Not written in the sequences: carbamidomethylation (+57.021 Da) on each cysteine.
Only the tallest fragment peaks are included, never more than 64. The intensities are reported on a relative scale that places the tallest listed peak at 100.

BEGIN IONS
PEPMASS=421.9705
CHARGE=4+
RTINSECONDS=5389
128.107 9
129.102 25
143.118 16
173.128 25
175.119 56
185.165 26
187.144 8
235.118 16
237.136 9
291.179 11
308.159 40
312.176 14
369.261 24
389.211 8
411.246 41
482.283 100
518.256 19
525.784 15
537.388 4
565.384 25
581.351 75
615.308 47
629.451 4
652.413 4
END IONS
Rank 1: VTYHNMTSGIVAVHR
Confidence in the match: 90%
Runners-up: none in contention
Precursor error: +0.8 ppm | Measured neutral mass: 1683.853 Da | Order taken from the database: V1-I10
Fragment matches:
175.119 → y1
312.176 → y2
411.246 → y3
482.283 → y4
581.351 → y5
291.179 → y5++
173.128 → a2
237.136 → internal VH
Likely interfering peptide: VRIPVSPEVDR (3+), giving b3 369.261, y4 518.256, b5 565.384, y5 615.308, b6 652.413

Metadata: The sample was sourced from Pseudomonas putida KT2440. Experimental condition: strain: PaW85 (KT2440 isogenic); material: whole cells; genotype: truA deletion; medium: M9 glucose + casamino acids; time: mid-log phase. Digestion enzyme: trypsin. Data were collected on LTQ Orbitrap XL.